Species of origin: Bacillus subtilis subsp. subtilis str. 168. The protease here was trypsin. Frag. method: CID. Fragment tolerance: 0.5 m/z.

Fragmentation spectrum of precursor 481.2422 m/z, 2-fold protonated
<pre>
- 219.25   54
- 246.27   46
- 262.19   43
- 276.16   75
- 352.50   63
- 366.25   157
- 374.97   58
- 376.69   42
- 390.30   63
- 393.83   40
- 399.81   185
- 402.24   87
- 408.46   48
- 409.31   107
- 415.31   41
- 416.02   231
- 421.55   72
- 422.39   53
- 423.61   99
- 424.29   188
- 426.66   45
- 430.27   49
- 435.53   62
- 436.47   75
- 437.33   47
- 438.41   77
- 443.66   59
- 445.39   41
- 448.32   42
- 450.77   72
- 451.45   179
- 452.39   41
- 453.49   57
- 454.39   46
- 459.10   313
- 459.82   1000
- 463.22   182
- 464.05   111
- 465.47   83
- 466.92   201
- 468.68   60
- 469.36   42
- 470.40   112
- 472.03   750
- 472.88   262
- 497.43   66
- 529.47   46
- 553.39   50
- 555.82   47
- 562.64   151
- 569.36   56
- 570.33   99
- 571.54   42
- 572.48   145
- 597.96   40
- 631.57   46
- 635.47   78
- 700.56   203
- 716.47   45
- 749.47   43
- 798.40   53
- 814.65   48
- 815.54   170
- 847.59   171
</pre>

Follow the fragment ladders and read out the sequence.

The neutral mass is 960.470 Da for the 2+ precursor at m/z 481.2422.

y series (read from the C-terminus; start 19.018, water plus a proton):
y2 246.27: +227.25 = perhaps A + R, or K/Q + V, or L/I + N (order unknown)
y3 409.31: +163.04 = Y
y4 572.48: +163.17 = Y
y5 700.56: +128.08 = K/Q
y6 847.59: +147.03 = F
Step from the last y ion to MH+: 113.89 = possibly N, or G + G

b ladder, starting at 1.007 for a proton, read from the N-terminus:
b2 262.19: +261.18 = perhaps C(+57.02) + T, or F + N, or M(+15.99) + N (order unknown)
b3 390.30: +128.11 = K/Q
b4 553.39: +163.09 = Y
b5 716.47: +163.08 = Y
b6 815.54: +99.07 = V
Interval from the last b ion to the full peptide (MH+ less H2O): 127.93 = K/Q

Sequence with mass gaps: [113.89]F(K/Q)YYV(K/Q).

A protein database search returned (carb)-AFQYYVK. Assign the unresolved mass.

113.89 = (carb)-A (calculated 114.043)
Its calculated mass is 960.471 Da, and the precursor gives 960.470.

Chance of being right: 0.85
Marked peaks: 246.27 = y2 +VK; 409.31 = y3 +Y; 572.48 = y4 +Y; 700.56 = y5 +Q; 847.59 = y6 +F; 424.29 = y6(2+); 262.19 = b2 +(carb)-AF; 390.30 = b3 +Q; 553.39 = b4 +Y; 716.47 = b5 +Y; 815.54 = b6 +V; 798.40 = b6-NH3; 472.03 = p-H2O(2+)